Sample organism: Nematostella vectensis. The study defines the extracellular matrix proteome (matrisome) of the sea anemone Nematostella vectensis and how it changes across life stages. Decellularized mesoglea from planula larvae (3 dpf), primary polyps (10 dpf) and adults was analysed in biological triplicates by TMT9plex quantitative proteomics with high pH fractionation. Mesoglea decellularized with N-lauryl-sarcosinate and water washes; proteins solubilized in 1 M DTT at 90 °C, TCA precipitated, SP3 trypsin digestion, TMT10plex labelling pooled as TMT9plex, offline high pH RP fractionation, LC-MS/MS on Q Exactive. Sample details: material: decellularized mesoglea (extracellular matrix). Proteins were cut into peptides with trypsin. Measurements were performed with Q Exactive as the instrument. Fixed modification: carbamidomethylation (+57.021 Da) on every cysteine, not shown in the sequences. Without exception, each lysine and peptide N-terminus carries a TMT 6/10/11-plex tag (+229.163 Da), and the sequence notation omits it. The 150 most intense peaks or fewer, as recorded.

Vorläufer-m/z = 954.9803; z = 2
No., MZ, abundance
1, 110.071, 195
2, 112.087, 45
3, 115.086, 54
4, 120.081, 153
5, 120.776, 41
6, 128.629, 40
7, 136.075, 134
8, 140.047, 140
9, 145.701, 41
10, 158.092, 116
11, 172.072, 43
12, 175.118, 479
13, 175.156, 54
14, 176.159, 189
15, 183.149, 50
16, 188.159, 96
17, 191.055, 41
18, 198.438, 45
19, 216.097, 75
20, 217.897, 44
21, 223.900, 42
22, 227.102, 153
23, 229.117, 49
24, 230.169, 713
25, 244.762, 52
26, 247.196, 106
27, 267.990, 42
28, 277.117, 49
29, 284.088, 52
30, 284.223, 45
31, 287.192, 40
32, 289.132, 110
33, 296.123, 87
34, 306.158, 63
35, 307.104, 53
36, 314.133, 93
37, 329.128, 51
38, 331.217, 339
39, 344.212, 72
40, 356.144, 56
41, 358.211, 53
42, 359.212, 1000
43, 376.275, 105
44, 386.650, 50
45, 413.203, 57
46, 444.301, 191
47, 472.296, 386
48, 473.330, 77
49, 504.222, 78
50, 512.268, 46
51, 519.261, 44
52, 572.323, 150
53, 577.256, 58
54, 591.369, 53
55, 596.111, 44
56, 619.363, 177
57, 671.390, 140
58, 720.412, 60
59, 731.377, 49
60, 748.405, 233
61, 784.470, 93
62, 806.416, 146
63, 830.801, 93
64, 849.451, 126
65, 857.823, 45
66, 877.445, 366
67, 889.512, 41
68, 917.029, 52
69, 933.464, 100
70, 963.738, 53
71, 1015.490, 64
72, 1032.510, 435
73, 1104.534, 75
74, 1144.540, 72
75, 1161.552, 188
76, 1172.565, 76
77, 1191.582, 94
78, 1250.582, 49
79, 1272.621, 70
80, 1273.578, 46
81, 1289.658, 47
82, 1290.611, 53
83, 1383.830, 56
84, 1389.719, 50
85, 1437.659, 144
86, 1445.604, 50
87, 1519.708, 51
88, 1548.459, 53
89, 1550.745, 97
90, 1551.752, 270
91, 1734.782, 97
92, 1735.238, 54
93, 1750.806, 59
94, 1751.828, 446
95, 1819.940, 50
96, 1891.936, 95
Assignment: EIFEQ(deam)PESVVNTMR (confidence 99%)
PTMs: deamidation on Q5
Molecular formula: C80[13C]4H134N19[15N]O28S
Monoisotopic mass: 1907.9502 Da
Mass error: -2.2 ppm
Share of listed intensity explained: 58%
Source protein: glutamine--fructose-6-phosphate transaminase (isomerizing) (NEMVEDRAFT_v1g175439, A7SXV0)
Protein positions: 335-348
Neutral mass: 1907.946 Da
What each peak is:
ion	m/z
y1 +R	175.118
y2 +M	306.158
y7	806.416
y9 +PE	1032.510
y10 +Q(deam)	1161.552
y12 +FE	1437.659
y13 +I	1550.745
b1 +E	359.212
b2 +I	472.296
b3 +F	619.363
b4 +E	748.405
b5 +Q(deam)	877.445
y1-NH3	158.092
y2-NH3	289.132
y4-NH3	504.222
y9-NH3	1015.490
y11-NH3	1273.578
b8-H2O	1172.565
b9-NH3	1272.621
a1	331.217
a2	444.301
a3	591.369
a4	720.412
a5	849.451
internal NT	216.097
internal Q(deam)P	227.102
internal FE	277.117
internal PES-H2O	296.123
internal PES	314.133
internal EQ(deam)P	356.144
internal PESV	413.203
internal PESVV	512.268
immonium R-NH3	112.087
immonium F	120.081
cleaved tag	230.169